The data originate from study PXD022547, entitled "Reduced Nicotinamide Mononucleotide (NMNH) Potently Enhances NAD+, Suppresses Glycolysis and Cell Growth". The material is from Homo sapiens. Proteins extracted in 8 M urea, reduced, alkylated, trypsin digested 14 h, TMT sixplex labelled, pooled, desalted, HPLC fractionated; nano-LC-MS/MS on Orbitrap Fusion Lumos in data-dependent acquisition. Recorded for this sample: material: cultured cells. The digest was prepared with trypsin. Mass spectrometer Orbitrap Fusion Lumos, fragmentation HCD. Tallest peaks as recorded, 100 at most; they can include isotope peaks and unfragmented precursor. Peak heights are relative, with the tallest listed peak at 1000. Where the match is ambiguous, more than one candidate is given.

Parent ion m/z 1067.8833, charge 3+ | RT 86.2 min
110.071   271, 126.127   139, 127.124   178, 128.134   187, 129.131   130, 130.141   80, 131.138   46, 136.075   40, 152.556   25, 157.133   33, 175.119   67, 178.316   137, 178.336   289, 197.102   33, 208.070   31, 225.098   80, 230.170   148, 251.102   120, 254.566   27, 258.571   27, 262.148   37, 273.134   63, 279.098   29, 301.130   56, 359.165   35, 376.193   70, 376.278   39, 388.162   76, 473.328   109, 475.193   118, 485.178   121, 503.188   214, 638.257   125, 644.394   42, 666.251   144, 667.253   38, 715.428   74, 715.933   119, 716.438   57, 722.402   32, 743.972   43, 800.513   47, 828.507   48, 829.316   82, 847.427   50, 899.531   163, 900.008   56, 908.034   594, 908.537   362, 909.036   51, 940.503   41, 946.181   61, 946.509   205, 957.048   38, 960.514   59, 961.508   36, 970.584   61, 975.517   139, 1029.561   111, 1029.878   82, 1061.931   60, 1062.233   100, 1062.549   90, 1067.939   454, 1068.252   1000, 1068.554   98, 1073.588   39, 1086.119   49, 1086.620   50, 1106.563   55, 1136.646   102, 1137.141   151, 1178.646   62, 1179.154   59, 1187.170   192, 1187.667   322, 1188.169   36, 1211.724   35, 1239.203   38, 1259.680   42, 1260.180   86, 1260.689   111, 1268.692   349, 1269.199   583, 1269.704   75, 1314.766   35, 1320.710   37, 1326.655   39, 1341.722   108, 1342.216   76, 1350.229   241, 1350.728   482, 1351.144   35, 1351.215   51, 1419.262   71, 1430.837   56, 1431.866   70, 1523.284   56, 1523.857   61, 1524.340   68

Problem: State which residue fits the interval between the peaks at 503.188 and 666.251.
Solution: For a gap of 163.063, the match is tyrosine (Y), with residue mass 163.063.

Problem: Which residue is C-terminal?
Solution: Arginine (R)

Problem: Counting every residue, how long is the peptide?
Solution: 25 amino acid residues.

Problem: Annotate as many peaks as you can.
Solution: 175.119 is y1 +R | 262.148 is y2 +S | 376.193 is y3 +N | 847.427 is y8 | 960.514 is y9 +L | 1073.588 is y10 +I | 1430.837 is y11 +K(+229.16) | 715.933 is y11 2+ | 908.034 is y14 2+ +LRD | 1086.119 is y17 2+ +IQD | 1136.646 is y18 2+ +T | 1187.170 is y19 2+ +T | 1268.692 is y20 2+ +Y | 1350.229 is y21 2+ +Y | 946.181 is y22 3+ +H | 279.098 is b2 +DY | 503.188 is b4 +SH | 666.251 is b5 +Y | 829.316 is b6 +Y | 359.165 is y3-NH3 | 899.531 is y14-NH3 2+ | 957.048 is y15-NH3 2+ | 1178.646 is y19-NH3 2+ | 1259.680 is y20-H2O 2+ | 1260.180 is y20-NH3 2+ | 1341.722 is y21-NH3 2+ | 485.178 is b4-H2O | 251.102 is a2 | 475.193 is a4 | 638.257 is a5 | 197.102 is int. SH-CO | 225.098 is int. SH | 273.134 is int. HY-CO | 301.130 is int. HY | 388.162 is int. YSH | 110.071 is immonium H | 136.075 is immonium Y | 230.170 is cleaved tag | 126.127 is tag reporter | 127.124 is tag reporter | 128.134 is tag reporter | 129.131 is tag reporter | 130.141 is tag reporter | 131.138 is tag reporter | 667.253 is b5 isotope | 716.438 is y11 2+ isotope | 908.537 is y14 2+ isotope | 909.036 is y14 2+ 2nd isotope | 1086.620 is y17 2+ isotope | 1137.141 is y18 2+ isotope | 1179.154 is y19-NH3 2+ isotope | 1187.667 is y19 2+ isotope | 1188.169 is y19 2+ 2nd isotope | 1260.689 is y20-NH3 2+ isotope | 1269.199 is y20 2+ isotope | 1269.704 is y20 2+ 2nd isotope | 1342.216 is y21-NH3 2+ isotope | 1350.728 is y21 2+ isotope

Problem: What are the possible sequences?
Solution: DYSHYYTTIQDLRDK(+229.16)ILGATIENSR [99%]